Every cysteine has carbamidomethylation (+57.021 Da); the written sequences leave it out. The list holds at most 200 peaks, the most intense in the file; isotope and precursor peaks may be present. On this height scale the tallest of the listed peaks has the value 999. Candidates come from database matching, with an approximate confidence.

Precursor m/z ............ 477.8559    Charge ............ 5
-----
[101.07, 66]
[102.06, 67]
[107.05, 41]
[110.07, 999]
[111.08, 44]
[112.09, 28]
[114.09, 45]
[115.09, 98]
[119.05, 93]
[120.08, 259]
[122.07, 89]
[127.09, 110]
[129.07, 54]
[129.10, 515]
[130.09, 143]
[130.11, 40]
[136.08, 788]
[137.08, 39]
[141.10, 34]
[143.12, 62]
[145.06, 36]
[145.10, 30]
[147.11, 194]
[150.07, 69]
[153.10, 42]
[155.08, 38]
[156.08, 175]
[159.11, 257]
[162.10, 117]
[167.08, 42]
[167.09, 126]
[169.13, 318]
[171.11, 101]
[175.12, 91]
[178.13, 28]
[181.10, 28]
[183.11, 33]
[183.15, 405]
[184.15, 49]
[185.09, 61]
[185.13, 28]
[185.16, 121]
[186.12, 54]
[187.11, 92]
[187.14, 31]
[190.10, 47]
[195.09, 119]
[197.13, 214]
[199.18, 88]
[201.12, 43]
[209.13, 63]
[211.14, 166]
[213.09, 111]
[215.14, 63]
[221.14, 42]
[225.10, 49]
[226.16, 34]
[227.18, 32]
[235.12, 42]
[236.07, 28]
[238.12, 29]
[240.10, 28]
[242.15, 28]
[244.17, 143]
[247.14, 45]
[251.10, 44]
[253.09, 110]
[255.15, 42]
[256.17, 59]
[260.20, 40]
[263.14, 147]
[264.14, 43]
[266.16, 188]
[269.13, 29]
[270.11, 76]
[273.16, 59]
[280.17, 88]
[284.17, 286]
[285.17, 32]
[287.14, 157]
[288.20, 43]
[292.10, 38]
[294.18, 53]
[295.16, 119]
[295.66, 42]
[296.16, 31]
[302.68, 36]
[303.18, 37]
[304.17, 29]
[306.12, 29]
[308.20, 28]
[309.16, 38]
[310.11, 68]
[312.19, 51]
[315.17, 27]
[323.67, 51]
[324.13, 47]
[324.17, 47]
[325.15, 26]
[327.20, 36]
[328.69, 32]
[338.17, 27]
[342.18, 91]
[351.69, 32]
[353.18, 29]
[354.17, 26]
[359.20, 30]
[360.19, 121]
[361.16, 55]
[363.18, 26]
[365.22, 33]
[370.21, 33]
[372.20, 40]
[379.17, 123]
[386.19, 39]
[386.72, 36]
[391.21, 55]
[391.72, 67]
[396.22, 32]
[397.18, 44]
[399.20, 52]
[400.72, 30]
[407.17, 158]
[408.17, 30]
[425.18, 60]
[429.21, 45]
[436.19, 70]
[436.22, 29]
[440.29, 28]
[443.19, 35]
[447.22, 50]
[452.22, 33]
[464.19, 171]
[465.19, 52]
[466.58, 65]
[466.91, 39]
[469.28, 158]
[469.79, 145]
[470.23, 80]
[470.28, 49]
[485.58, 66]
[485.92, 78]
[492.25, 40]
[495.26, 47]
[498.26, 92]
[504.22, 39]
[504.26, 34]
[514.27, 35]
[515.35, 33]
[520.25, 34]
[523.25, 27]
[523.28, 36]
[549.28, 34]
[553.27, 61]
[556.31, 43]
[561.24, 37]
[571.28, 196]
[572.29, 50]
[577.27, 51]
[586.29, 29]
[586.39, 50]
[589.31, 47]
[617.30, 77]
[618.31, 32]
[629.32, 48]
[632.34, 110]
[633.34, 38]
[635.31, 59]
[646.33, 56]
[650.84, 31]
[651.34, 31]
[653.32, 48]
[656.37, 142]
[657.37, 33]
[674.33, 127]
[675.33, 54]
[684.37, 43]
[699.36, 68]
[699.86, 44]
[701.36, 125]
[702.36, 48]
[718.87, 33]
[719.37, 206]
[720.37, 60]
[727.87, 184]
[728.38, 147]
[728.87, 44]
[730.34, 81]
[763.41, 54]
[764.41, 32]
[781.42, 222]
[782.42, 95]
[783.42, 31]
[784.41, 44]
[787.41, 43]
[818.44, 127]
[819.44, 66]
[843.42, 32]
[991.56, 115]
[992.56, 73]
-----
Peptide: SGKPVYSVIGPDGHPLPITADHK 99%
Mods: none | Molecular formula: C108H169N29O32 | Precursor mass error: -2.4 ppm | Share of listed intensity explained: 46% | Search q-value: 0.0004 | Taxon: Brugia malayi | Order not fixed by the main ion series: S1-G2, D12-G13, P15-L16
Peak identities: 110.07 immonium H; 111.08 immonium H M+1; 129.10 y1-H2O; 130.09 y1-NH3; 130.11 y1-H2O M+1; 136.08 immonium Y; 137.08 immonium Y M+1; 145.06 b2; 147.11 y1; 255.15 b3-H2O; 266.16 y2-H2O; 270.11 internal GPD; 273.16 b3; 284.17 y2; 285.17 y2 M+1; 294.18 internal PIT-H2O; 308.20 internal PLP; 310.11 internal DGH; 312.19 internal PIT; 324.13 internal ADH; 353.18 b4-NH3; 360.19 b7 2+; 370.21 b4; 391.21 y7 2+; 399.20 y3; 400.72 b8-H2O 2+; 407.17 internal PDGH; 408.17 internal PDGH M+1; 425.18 internal TADH; 447.22 internal PVYS; 452.22 y4-H2O; 466.58 y13 3+; 466.91 y13 3+ M+1; 469.28 b5; 470.23 y4; 470.28 b5 M+1; 485.58 y14 3+; 485.92 y14 3+ M+1; 498.26 internal PITAD; 504.22 internal PDGHP; 523.28 y15 3+; 553.27 y5-H2O; 571.28 y5; 572.29 y5 M+1; 617.30 internal PDGHPL; 618.31 internal PDGHPL M+1; 629.32 b13 2+; 632.34 b6; 633.34 b6 M+1; 635.31 internal PITADH; 650.84 y12 2+; 651.34 y12 2+ M+1; 684.37 y6; 699.36 y13 2+; 699.86 y13 2+ M+1; 718.87 y14-H2O 2+; 719.37 b7; 720.37 b7 M+1; 727.87 y14 2+; 728.38 y14 2+ M+1; 728.87 y14 2+ M+2; 763.41 y7-H2O; 764.41 y7-H2O M+1; 781.42 y7; 782.42 y7 M+1; 783.42 y7 M+2; 784.41 y15 2+; 818.44 b8; 819.44 b8 M+1; 991.56 y9; 992.56 y9 M+1

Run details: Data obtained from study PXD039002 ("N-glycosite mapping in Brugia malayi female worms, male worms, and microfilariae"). The biological material was derived from Brugia malayi. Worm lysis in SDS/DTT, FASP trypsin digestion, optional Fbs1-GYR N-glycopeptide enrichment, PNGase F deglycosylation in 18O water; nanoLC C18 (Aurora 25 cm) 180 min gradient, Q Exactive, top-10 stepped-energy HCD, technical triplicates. Recorded for this sample: material: microfilariae; time: microfilariae; treatment: PNGase F deglycosylation in 18O water; extract: total tryptic peptides (no enrichment). Digestion protease: trypsin. The fragmentation method was HCD, and the measurements were made on Q Exactive.